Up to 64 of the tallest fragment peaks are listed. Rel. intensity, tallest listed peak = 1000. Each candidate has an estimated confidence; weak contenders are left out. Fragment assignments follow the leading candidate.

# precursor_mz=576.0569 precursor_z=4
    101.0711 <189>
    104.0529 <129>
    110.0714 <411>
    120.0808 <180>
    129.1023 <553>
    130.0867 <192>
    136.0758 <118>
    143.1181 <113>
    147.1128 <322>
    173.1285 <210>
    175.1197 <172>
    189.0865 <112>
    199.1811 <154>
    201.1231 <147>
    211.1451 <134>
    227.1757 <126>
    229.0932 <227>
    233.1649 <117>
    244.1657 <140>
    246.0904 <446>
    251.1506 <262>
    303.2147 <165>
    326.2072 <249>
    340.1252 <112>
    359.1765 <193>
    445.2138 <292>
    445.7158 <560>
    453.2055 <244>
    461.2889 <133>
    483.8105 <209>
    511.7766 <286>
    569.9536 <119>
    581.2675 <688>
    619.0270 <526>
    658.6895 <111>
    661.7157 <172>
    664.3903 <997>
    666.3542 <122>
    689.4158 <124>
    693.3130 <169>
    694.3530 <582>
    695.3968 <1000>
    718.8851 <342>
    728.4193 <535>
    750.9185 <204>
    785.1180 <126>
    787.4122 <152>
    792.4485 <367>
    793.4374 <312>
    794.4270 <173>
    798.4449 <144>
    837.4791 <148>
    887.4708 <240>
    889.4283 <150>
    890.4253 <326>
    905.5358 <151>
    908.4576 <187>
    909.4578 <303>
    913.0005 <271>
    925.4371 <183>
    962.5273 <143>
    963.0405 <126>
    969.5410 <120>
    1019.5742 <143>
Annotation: {"147.1128": "y1", "718.8851": "y13²⁺", "787.4122": "y14²⁺", "887.4708": "y16²⁺", "658.6895": "y18³⁺", "229.0932": "b2", "129.1023": "y1-H2O", "130.0867": "y1-NH3", "101.0711": "imm. Q", "110.0714": "imm. H", "120.0808": "imm. F"}
Ranking: {"NNVTVTVHPAVGDFDGFQKKK": 0.90}
Modified residues: none | Share of listed intensity explained: 18% | Backbone bonds with an ion: 6 of 20 | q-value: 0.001 | Source protein: Glycoside hydrolase family 31 (Amuc_1008, B2UQU9) | Observed mass: 2300.198 Da | Order not shown by the fragments: T4-V5, T6-V7, P9-K20

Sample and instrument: Sample: Akkermansia muciniphila ATCC BAA-835. Experimental condition: strain: MucT (ATCC BAA-835); material: cells; medium: basal medium; treatment: vehicle control; time: 21 h. Protease used: trypsin. Acquisition: HCD on Orbitrap Exploris 480.